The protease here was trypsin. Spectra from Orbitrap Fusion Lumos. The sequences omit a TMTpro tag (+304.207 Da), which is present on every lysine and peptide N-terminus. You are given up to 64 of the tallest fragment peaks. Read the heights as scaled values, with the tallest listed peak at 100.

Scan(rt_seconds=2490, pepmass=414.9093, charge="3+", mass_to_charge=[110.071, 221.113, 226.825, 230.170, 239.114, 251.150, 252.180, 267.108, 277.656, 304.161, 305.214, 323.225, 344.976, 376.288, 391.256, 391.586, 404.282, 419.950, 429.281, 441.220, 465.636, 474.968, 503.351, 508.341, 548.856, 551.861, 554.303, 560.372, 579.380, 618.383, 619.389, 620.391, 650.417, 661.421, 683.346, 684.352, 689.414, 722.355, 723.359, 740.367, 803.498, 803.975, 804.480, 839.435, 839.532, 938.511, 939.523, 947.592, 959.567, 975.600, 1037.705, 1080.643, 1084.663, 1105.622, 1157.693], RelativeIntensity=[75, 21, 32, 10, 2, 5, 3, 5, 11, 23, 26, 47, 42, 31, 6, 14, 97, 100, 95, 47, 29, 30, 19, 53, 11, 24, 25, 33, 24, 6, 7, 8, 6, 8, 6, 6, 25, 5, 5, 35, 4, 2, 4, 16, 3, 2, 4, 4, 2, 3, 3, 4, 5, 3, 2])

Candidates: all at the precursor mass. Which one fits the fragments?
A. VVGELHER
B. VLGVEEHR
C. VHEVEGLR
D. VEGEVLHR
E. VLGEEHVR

(A)
Matched ions (b and y): 12 for A, 4 for B, 2 for C, 2 for D and 2 for E.

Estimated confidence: almost certain, 99%
Ions assigned: imm H 110.071, y3^2+ 221.113, internal-HE-CO 239.114, internal-LH 251.150, internal-HE 267.108, y4^2+ 277.656, y2 304.161, intact tag 305.214, a1 376.288, b1 404.282, y3 441.220, b2 503.351, y4 554.303, b3 560.372, a4 661.421, y5 683.346, b4 689.414, y6-H2O 722.355, y6 740.367, y7 839.435